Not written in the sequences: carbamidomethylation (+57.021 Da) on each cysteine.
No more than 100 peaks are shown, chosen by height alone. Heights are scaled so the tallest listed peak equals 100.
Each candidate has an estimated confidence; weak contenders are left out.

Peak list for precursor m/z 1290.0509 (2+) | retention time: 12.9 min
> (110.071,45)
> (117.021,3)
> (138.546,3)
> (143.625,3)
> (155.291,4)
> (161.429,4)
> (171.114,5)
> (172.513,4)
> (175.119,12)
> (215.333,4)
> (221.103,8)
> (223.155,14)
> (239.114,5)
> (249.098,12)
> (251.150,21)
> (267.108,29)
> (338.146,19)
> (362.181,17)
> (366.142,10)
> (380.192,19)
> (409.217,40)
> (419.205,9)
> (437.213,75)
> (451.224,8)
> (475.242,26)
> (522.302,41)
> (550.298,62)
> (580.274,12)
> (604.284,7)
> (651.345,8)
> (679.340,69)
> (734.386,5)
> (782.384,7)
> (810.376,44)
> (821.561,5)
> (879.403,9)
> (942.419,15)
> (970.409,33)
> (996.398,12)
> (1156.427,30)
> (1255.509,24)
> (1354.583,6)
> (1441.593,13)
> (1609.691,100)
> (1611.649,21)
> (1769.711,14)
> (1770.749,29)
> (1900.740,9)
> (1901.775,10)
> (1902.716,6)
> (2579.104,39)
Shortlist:
1) VAEHLEMCPASVVCCTMEWNR	confident, 99%
PTMs: only the fixed ones
Calculated mass: 2578.0895 Da
Precursor mass error: -0.9 ppm
Intensity explained: 86%
Residues the ladder does not order: V1-A2, E3-H4, P9-A10, C15-M17, W19-N20
Peak annotations:
ion	m/z
imm H	110.071
b2	171.114
y1	175.119
int(HL-CO)	223.155
int(EH-CO)	239.114
int(EH-H2O)	249.098
int(HL)	251.150
int(EH)	267.108
int(AEH)	338.146
int(EHL-H2O)	362.181
int(EHL)	380.192
a4	409.217
b4-H2O	419.205
b4	437.213
y3	475.242
a5	522.302
b5	550.298
y4	604.284
a6	651.345
b6	679.340
a7	782.384
b7	810.376
a8	942.419
b8	970.409
y7	996.398
y8	1156.427
y9	1255.509
y10	1354.583
y11	1441.593
y13	1609.691
y14	1769.711
y15	1900.740
parent	2579.104

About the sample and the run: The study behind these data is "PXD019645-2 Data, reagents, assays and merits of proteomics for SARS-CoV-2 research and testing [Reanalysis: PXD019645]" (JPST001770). Cell line proteomes, deep-scale with peptide fractionation; LC-MS/MS on an Orbitrap Fusion Lumos; reanalysed with MaxQuant. Enzymatic digestion was performed using trypsin. MS/MS acquired on Orbitrap Fusion Lumos.